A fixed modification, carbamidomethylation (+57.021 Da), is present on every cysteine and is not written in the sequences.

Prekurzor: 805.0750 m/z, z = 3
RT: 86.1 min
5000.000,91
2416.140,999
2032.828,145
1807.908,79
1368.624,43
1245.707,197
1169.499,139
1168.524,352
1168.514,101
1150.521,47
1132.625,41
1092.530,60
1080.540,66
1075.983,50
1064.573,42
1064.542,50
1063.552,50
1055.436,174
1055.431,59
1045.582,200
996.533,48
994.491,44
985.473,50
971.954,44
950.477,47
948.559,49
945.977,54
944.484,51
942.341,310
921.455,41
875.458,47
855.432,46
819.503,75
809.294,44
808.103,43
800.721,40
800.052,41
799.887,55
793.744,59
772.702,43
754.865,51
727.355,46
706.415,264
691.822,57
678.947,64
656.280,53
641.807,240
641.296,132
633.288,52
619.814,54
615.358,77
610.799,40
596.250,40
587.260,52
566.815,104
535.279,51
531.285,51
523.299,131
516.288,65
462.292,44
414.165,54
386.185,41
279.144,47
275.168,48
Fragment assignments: 462.292: y4; 523.299: y9++; 566.815: y10++; 641.296: b11++; 706.415: y6; 819.503: y7; 942.341: b8; 1045.582: y9; 1055.431: b9; 1132.625: y10; 1168.514: b10; 1245.707: y11; 1368.624: b12
Suggested sequence: EDDTHSEQIILSPEIPFITTK (probable)
Theoretical neutral mass: 2412.2060 Da
Bond coverage: 8 of 20
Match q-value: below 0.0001
Neutral mass: 2412.203 Da

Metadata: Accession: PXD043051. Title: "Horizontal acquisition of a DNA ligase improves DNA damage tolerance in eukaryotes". Organism: Adineta vaga. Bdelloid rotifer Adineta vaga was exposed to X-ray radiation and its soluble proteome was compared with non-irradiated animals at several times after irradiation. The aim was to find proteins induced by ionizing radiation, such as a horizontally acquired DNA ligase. Sample conditions: material: whole animal soluble protein extract. Cleavage enzyme: trypsin. The mass spectrometer used for acquisition was timsTOF Pro.